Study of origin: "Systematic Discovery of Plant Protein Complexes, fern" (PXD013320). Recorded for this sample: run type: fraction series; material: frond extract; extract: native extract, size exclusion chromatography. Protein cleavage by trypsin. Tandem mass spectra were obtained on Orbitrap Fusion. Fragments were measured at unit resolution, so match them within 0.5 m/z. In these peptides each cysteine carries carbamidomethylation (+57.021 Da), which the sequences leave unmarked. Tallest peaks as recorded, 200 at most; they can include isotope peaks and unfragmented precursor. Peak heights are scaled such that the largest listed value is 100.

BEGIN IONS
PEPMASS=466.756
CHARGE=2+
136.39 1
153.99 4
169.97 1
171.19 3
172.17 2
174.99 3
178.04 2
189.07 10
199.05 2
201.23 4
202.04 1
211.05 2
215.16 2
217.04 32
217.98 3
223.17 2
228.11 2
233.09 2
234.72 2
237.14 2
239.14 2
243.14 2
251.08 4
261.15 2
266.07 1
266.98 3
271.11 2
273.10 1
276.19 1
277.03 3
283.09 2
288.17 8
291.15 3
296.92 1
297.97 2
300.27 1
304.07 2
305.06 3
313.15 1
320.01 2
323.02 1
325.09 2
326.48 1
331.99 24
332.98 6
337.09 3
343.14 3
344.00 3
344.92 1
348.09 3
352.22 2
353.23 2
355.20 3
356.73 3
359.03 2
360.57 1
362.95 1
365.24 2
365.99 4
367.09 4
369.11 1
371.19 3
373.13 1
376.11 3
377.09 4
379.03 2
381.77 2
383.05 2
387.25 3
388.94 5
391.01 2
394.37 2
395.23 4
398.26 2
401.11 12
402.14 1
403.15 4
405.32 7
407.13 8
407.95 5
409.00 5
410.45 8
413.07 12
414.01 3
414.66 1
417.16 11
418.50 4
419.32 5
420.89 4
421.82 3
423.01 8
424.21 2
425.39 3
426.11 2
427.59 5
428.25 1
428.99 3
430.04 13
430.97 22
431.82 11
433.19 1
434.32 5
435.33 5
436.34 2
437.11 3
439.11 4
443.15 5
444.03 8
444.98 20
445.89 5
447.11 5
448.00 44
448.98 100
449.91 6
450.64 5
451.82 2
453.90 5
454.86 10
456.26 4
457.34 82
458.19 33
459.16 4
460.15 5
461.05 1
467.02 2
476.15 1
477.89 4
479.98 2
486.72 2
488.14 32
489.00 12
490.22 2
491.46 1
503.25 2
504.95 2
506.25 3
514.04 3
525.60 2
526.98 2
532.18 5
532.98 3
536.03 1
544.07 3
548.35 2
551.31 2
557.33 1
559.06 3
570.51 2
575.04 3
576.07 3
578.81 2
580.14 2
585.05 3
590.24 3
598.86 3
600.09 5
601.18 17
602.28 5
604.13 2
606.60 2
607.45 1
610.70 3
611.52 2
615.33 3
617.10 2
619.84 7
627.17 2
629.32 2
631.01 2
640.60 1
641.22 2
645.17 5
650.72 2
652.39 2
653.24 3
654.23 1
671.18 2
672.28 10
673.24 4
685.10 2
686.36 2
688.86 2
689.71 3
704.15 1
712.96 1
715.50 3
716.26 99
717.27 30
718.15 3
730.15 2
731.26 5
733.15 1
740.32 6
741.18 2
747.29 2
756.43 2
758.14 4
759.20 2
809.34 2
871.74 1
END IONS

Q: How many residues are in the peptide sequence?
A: A total of 8 residues.

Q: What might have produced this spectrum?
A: SEDLSLIR [99%]

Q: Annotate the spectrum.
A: 716.26 [y6], 457.34 [precursor-18(2+)], 217.04 [b2], 488.14 [y4], 717.27 [y6 iso1], 331.99 [b3], 444.98 [b4], 601.18 [y5], 489.00 [y4 iso1], 401.11 [y3], 189.07 [a2], 288.17 [y2], 602.28 [y5 iso1], 645.17 [b6], 445.89 [b4 iso1], 758.14 [b7], 174.99 [y1], 514.04 [b5-18], 759.20 [b7 iso1], 402.14 [y3 iso1]

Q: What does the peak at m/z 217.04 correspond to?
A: The ion at m/z 217.04 is b2, corresponding to the first 2 residues (SE), charge 1+.

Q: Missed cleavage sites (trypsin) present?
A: No, none.

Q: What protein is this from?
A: Lipoxygenase (KP509_38G012900, A0A8T2Q1X5), residues 229 to 236.

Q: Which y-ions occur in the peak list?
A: y1, y2, y3, y4, y5 and y6.